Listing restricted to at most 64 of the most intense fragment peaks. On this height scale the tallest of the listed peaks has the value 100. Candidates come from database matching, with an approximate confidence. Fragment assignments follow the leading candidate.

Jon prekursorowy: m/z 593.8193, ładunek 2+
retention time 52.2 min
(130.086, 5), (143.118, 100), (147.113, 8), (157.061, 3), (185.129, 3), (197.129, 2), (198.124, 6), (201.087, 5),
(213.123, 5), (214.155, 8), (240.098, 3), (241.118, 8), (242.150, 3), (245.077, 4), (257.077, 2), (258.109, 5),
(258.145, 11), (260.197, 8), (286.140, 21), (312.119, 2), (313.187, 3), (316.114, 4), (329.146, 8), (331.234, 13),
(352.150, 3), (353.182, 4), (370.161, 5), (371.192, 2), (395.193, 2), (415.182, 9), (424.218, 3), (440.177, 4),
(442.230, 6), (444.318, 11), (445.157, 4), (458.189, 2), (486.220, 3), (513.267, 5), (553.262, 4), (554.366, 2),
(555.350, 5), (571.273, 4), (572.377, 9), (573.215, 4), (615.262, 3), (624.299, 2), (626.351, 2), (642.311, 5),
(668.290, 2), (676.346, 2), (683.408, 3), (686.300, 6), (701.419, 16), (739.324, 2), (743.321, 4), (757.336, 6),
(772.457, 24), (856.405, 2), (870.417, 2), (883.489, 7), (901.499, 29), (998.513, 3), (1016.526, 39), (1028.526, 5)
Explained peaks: 147.113 y1; 260.197 y2; 331.234 y3; 444.318 y4; 572.377 y5; 701.419 y6; 772.457 y7; 901.499 y8; 1016.526 y9; 286.140 b2; 415.182 b3; 486.220 b4; 615.262 b5; 743.321 b6; 856.405 b7; 130.086 y1-17; 555.350 y5-17; 683.408 y6-18; 883.489 y8-18; 998.513 y9-18; 143.118 a1; 258.145 a2; 185.129 int(LA); 201.087 int(EA); 214.155 int(QL-28); 240.098 int(EQ-18); 242.150 int(QL); 245.077 int(DE); 258.109 int(EQ); 313.187 int(QLA); 316.114 int(DEA); 329.146 int(AEQ); 353.182 int(EQL-18); 371.192 int(EQL); 442.230 int(AEQL); 445.157 int(DEAE); 458.189 int(EAEQ)
Suggested sequence: (cam)-LDEAEQLALK [40%]; (cam)-LDEAEQIALK [40%]
I/L variants: identical fragment masses.

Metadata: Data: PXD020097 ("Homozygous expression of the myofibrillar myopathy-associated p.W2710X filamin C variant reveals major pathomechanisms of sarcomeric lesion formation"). Organism of origin: Mus musculus. Experimental condition: material: soleus muscle fiber sarcoplasm, laser-microdissected; extract: tryptic digest. Digest: trypsin. Source instrument: Q Exactive.